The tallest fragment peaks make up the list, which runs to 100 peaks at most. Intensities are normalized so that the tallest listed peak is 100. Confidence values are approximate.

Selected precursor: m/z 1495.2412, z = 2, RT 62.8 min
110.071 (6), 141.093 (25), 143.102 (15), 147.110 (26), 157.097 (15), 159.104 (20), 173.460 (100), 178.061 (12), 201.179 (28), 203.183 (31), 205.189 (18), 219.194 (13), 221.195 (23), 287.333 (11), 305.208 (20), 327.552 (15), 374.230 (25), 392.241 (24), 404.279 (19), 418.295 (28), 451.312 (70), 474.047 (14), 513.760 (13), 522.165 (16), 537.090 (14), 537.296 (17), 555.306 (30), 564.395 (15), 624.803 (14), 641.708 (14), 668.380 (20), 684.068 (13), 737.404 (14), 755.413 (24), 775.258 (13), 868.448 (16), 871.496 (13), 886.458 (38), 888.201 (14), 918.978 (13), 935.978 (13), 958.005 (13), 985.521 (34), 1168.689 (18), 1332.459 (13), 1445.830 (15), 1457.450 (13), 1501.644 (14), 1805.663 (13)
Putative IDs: {"(itraq8)-SYLSMVGSC(cam)C(cam)TSPSPTVC(cam)FLK(itraq8)": 0.99}
Mods: an iTRAQ 8-plex tag on the N-terminus, carbamidomethylation on C9, carbamidomethylation on C10, carbamidomethylation on C18 and an iTRAQ 8-plex tag on K21 | Chemical formula: C115[13C]14H209N31[15N]2O39S4 | Calculated mass: 2988.4679 Da | Explained intensity: 33% | Backbone bonds with an ion: 9 of 20
Interpreted peaks: 305.208 cleaved tag | 392.241 b1 | 451.312 y1 | 537.296 b2-H2O | 555.306 b2 | 564.395 y2 | 668.380 b3 | 737.404 b4-H2O | 755.413 b4 | 868.448 b5-H2O | 871.496 y4 | 886.458 b5 | 985.521 b6

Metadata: The sample is from Sus scrofa domesticus. Recorded for this sample: run type: fraction series; strain: Duroc x Landrace x Large White crossbred; material: longissimus dorsi skeletal muscle; multiplexed diets: control (1.31% lysine), lysine deficiency (0.83% lysine), lysine rescue, pooled reference; fraction: 12. The proteins were cleaved with trypsin. Fragmentation was carried out by HCD, with Orbitrap Fusion as the instrument.